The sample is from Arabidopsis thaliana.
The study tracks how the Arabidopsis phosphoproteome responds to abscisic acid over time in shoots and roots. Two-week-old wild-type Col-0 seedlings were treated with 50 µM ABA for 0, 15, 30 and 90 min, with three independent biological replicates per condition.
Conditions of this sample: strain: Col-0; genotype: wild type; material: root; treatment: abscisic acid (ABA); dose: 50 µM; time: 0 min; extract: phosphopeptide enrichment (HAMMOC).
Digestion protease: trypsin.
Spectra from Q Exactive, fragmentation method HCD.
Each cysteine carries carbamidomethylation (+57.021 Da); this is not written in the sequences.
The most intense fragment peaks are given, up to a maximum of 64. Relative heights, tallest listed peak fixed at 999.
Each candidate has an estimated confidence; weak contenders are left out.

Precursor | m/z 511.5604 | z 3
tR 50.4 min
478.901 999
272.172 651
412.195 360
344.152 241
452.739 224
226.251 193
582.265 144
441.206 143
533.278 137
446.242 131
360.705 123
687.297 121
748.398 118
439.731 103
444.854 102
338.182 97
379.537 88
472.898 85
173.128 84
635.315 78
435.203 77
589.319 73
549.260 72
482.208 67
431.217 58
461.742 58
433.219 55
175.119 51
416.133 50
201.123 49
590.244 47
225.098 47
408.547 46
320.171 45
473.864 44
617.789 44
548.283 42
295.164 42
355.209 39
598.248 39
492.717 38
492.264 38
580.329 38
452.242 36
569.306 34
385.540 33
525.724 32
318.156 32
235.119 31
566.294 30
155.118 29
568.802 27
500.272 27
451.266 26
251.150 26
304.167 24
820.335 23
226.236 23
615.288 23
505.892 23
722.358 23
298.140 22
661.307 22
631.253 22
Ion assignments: 478.90 precursor-H3PO4 3+ | 272.17 y2 | 344.15 y5 2+ | 582.27 b10-H3PO4 2+ | 687.30 y5 | 748.40 b7-H3PO4 | 444.85 y10 3+ | 338.18 b3 | 173.13 a2 | 635.32 b6-H3PO4 | 435.20 y7-H3PO4 2+ | 589.32 y5-H3PO4 | 549.26 y9-H3PO4 2+ | 175.12 y1 | 416.13 int. PHT[Phospho] | 201.12 b2 | 590.24 y4 | 225.10 int. SH | 320.17 b3-H2O | 473.86 y11 3+ | 617.79 y10-H3PO4 2+ | 548.28 b5-H2O | 295.16 y5-H3PO4 2+ | 355.21 y3-H3PO4 | 598.25 y9 2+ | 492.72 y8-H3PO4 2+ | 492.26 y4-H3PO4 | 235.12 int. PH | 566.29 b5 | 451.27 b4 | 251.15 int. HL | 661.31 y11-H3PO4 2+ | 631.25 b10 2+
Hits:
* LSHLDS[Phospho]IPHT[Phospho]PR 0.99
Modifications: phosphorylation on S6 and phosphorylation on T10; Monoisotopic mass: 1531.6586 Da; Intensity explained: 61%; Backbone bonds with an ion: 9 of 11; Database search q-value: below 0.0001; Order not fixed by the main ion series: S6-I7, H9-T10